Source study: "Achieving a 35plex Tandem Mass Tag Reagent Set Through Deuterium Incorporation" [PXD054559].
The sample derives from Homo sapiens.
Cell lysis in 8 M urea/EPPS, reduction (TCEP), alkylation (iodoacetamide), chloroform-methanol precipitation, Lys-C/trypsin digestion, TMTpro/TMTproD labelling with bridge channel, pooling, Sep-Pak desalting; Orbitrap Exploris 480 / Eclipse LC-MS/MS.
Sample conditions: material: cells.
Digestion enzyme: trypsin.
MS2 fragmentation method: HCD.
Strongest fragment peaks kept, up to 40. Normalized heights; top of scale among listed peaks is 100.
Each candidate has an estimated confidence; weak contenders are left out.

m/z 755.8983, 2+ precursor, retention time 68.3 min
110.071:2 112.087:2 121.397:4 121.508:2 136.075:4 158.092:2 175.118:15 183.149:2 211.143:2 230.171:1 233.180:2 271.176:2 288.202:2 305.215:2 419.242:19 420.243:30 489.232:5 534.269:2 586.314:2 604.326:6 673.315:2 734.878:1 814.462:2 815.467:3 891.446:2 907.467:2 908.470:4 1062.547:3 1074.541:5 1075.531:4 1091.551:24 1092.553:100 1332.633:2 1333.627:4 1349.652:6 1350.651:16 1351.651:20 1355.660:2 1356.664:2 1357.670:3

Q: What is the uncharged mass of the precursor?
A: Subtract 1.00728 from the m/z and multiply the result by 2: 1509.782 Da.

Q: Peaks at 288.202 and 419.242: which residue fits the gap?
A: Measured gap 131.040 versus residue mass 131.040: a match to methionine (M).

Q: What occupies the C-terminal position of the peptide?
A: Arginine, i.e. R.

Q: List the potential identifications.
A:
#1 [TMTpro]-DPSPLYDMLR - high

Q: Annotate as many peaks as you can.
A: {"Imm-R-NH3": 112.087, "Imm-Y": 136.075, "y1-NH3": 158.092, "y1": 175.118, "PL-CO internal": 183.149, "PL internal": 211.143, "y2-NH3": 271.176, "y2": 288.202, "intact tag": 305.215, "y3": 419.242, "b1": 420.243, "PLYD internal": 489.232, "y4": 534.269, "b3-H2O": 586.314, "b3": 604.326, "PSPLYD internal": 673.315, "b5": 814.462, "y7": 907.467, "b7-H2O": 1074.541, "y9": 1091.551, "b7": 1092.553}

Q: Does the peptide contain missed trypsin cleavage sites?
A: No missed sites.